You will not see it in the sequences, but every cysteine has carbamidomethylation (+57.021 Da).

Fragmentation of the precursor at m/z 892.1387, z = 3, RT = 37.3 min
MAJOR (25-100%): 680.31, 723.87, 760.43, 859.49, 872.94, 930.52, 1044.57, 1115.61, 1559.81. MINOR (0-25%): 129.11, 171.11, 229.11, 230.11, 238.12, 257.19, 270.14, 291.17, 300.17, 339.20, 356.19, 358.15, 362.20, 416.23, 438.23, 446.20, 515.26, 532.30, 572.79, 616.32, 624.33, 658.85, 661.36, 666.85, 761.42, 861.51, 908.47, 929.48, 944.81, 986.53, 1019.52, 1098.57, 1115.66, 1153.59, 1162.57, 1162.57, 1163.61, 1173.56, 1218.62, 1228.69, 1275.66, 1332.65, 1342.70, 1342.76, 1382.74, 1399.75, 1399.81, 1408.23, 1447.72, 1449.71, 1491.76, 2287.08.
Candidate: MPSNLHPLQSGIGNIANAVVEGLAGSK
How sure: 0.99
Mods: none; Monoisotopic mass: 2673.3908 Da; Precursor error: +1.3 ppm; Intensity explained: 62%; Backbone bonds with an ion: 13 of 26; Stretches of unproven order: M1-H6, P7-G11, G22-L23, A24-K27
Peak assignments: y4 at 362.20; y6 at 532.30; y7 at 661.36; y8 at 760.43; y9 at 859.49; y10 at 930.52; y11 at 1044.57; y12 at 1115.61; y13 at 1228.69; y14 at 1342.76; y15 at 1399.75; b6 at 680.31; b11 at 1162.57; b12 at 1275.66; b13 at 1332.65; b14^2 at 723.87; b15 at 1559.81; b17^2 at 872.94; b18^2 at 908.47; y12-NH3 at 1098.57; y15-NH3 at 1382.74; b11-H2O^2 at 572.79; internal-GNIA at 356.19

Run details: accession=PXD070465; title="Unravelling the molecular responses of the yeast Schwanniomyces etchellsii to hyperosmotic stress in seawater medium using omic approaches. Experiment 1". Experimental condition: organism: Schwanniomyces etchellsii; strain: CECT 11406; material: yeast cells. Proteins were digested with trypsin. Mass spectrometer: TripleTOF 6600+.